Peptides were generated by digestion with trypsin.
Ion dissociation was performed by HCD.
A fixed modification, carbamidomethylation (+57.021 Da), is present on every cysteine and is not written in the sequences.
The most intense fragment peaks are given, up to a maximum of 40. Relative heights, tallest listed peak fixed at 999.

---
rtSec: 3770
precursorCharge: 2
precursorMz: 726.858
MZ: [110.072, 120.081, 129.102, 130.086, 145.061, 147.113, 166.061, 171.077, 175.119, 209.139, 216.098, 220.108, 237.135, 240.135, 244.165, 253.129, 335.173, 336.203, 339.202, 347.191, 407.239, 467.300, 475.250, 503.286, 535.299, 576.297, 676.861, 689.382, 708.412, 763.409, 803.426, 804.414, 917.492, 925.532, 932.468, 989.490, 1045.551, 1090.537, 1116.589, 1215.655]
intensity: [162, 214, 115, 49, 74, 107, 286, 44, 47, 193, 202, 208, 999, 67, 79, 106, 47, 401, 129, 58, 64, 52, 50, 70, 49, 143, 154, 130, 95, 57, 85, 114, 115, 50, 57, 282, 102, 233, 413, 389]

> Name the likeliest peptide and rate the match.
SGAFTGENSVDQIK [90%]

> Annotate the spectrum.
120.081 = immonium F; 129.102 = y1-H2O; 130.086 = y1-NH3; 145.061 = b2; 147.113 = y1; 216.098 = b3; 503.286 = y4; 689.382 = y6; 803.426 = y7; 932.468 = y8; 989.490 = y9; 1090.537 = y10

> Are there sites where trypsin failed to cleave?
Missed cleavages: none.

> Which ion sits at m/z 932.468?
It is y8 at m/z 932.468: the last 8 residues (ENSVDQIK), charge 1+.